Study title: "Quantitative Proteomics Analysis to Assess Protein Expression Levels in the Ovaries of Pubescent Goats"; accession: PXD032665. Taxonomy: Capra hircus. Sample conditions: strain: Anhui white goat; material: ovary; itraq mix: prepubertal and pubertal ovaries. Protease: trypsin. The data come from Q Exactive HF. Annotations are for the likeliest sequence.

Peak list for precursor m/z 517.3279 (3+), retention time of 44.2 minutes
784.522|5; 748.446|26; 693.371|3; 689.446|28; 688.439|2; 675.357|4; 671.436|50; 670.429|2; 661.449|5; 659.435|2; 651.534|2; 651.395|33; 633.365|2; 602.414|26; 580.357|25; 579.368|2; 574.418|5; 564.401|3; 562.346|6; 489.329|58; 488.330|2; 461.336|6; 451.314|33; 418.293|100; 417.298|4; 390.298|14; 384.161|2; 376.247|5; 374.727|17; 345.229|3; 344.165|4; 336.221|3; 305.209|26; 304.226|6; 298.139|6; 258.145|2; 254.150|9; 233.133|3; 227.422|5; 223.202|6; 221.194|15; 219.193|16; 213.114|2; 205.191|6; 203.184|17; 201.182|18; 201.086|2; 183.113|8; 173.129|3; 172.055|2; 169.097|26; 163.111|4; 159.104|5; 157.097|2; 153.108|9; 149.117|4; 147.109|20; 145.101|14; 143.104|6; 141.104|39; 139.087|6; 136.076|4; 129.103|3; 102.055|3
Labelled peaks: 102.055 -> immonium E, 169.097 -> internal PA, 201.086 -> internal AE, 298.139 -> internal PAE, 305.209 -> tag ion, 374.727 -> y4++, 390.298 -> a1, 418.293 -> b1, 451.314 -> y1, 461.336 -> a2, 489.329 -> b2, 562.346 -> y2-H2O, 574.418 -> a3, 580.357 -> y2, 602.414 -> b3, 651.395 -> y3, 661.449 -> a4, 671.436 -> b4-H2O, 689.446 -> b4, 748.446 -> y4, 784.522 -> b5-H2O
Suggested sequence: (+304.21)-LALSIPAEK(+304.21) (99%)
Modified residues: an iTRAQ 8-plex tag on the N-terminus and an iTRAQ 8-plex tag on K9 | Chemical formula: C57[13C]14H124N16[15N]2O19 | Bond coverage: 8 of 8 | Precursor neutral mass: 1548.962 Da | Order not shown by the fragments: none